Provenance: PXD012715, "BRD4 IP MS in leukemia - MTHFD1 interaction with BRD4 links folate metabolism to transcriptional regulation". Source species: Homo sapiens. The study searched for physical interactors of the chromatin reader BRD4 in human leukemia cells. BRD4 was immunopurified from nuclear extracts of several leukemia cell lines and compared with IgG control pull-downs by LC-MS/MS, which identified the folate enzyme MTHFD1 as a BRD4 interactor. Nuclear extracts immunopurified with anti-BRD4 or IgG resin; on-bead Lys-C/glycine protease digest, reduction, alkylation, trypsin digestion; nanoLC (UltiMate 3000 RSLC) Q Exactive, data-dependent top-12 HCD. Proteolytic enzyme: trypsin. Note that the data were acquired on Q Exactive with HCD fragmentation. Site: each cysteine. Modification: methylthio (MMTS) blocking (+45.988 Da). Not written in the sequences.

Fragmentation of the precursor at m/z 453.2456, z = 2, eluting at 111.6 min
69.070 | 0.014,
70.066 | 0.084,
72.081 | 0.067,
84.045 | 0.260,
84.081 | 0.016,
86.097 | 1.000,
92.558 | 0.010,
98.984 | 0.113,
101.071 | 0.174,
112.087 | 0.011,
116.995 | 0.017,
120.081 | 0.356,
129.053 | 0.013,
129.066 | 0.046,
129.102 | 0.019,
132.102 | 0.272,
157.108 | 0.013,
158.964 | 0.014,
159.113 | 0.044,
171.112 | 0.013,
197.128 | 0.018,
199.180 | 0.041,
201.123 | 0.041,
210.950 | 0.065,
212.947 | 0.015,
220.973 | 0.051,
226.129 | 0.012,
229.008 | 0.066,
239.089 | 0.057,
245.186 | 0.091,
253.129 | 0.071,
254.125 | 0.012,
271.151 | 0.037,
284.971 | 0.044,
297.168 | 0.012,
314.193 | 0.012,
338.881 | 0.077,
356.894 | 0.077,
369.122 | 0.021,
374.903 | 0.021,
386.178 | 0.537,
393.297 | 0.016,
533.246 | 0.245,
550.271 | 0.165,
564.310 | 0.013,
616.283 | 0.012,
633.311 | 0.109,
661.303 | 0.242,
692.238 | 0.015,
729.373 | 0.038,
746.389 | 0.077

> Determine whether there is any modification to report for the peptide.
None.

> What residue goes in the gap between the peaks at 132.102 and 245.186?
The gap equals 113.084 and corresponds to leucine or isoleucine (L/I), which has a residue mass of 113.084.

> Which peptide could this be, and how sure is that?
1) RNDFQLI (0.95)

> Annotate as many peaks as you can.
Imm-Q-NH3: 84.045
Imm-L/I: 86.097
Imm-Q: 101.071
Imm-R-NH3: 112.087
Imm-F: 120.081
y1: 132.102
y2: 245.186
b2-NH3: 254.125
b2: 271.151
b3: 386.178
b4: 533.246
a5: 633.311
b5: 661.303

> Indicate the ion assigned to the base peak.
At m/z 86.097: Imm-L/I, corresponding to the immonium ion of leucine or isoleucine.

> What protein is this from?
Eukaryotic translation initiation factor 5A-1 (EIF5A, P63241), residues 86 to 92 (not unique: other genes encoding it, 1).

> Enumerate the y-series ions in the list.
y1 and y2.